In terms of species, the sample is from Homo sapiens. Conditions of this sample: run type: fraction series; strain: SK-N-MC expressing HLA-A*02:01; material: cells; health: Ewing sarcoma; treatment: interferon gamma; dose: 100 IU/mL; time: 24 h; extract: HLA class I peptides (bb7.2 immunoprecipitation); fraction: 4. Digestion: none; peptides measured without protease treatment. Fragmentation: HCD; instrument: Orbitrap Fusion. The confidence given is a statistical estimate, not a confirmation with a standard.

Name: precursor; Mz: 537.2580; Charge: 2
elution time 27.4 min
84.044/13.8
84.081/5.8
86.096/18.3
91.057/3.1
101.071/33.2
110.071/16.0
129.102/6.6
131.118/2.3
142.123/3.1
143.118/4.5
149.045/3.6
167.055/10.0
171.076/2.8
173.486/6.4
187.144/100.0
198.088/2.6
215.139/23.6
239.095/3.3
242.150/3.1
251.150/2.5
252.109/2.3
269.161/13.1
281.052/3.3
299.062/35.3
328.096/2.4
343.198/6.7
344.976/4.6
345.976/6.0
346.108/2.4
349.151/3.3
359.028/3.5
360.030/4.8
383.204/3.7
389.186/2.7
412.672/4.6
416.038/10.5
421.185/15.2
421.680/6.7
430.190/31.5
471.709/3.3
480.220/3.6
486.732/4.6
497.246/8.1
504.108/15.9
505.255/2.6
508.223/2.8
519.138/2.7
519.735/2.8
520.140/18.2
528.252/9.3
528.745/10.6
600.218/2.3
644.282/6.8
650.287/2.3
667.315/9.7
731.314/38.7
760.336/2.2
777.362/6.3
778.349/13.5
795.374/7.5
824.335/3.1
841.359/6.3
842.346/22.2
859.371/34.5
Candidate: TLQSM[Oxidation]NNHL
Reliability: 99%
Error: +4.0 ppm; Share of listed intensity explained: 69%; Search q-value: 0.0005; Organism: Homo sapiens; Observed mass: 1072.501 Da; Stretches of unproven order: none
Peak assignments: imm Q-NH3 = 84.044, imm L/I = 86.096, imm Q = 101.071, imm H = 110.071, a2 = 187.144, b2 = 215.139, int. LQ = 242.150, y2-H2O = 251.150, int. NH = 252.109, y2 = 269.161, b3 = 343.198, y3 = 383.204, y7-H2O^2 = 421.185, y7-NH3^2 = 421.680, y7^2 = 430.190, b8^2 = 471.709, y4-NH3 = 480.220, y8^2 = 486.732, y4 = 497.246, prec-CH4SO^2 = 505.255, prec-H2O^2 = 528.252, prec-NH3^2 = 528.745, y5 = 644.282, y6-CH4SO = 667.315, y6 = 731.314, y7-CH4SO = 795.374, y7-H2O = 841.359, y7-NH3 = 842.346, y7 = 859.371